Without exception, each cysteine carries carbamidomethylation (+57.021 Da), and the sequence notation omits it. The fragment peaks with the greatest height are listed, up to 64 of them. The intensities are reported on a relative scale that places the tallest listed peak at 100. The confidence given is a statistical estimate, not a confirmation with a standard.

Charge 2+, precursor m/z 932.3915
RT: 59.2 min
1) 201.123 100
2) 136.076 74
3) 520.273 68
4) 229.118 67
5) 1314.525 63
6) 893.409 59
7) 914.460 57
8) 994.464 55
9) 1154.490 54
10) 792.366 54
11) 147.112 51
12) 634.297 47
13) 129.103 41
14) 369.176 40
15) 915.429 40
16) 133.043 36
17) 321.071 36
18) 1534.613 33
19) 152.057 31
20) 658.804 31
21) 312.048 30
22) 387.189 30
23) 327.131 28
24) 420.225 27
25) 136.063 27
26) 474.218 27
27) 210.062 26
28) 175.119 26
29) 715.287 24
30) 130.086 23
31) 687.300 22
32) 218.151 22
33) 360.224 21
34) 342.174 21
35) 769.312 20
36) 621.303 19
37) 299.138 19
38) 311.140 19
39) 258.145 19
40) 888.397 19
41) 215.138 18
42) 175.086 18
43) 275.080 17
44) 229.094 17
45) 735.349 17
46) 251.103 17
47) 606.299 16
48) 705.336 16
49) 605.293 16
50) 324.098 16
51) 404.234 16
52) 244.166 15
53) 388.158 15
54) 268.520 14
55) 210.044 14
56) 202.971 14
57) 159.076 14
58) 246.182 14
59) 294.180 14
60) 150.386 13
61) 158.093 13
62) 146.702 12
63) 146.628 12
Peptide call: DITGYCCTTGTNCNVK (confident, 99%)
Chemical formula: C73H118N22O29S3; Monoisotopic mass: 1862.7597 Da; Bonds covered: 13 of 15; Neutral mass: 1862.768 Da; Residues whose order the peaks leave open: D1-I2, N12-C13
Matched peaks:
129.103 y1-H2O
130.086 y1-NH3
133.043 imm(C(cam))
136.076 imm(Y)
147.112 y1
159.076 int(TG)
201.123 a2
215.138 int(IT)
229.118 b2
246.182 y2
275.080 int(NC)
321.071 int(CC)
324.098 int(YC)
360.224 y3
369.176 b4-H2O
387.189 b4
634.297 y5
735.349 y6
792.366 y7
893.409 y8
994.464 y9
1154.490 y10
1314.525 y11
1534.613 y13

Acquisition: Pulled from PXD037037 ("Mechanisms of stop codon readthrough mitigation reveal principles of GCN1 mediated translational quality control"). The study covers Caenorhabditis elegans and Homo sapiens. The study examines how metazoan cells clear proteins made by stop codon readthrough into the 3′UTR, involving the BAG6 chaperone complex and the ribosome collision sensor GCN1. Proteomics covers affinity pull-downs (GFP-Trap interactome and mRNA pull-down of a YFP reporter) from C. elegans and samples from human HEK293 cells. Peptides were generated by digestion with trypsin. Precursors were fragmented using HCD; instrument: Q Exactive HF.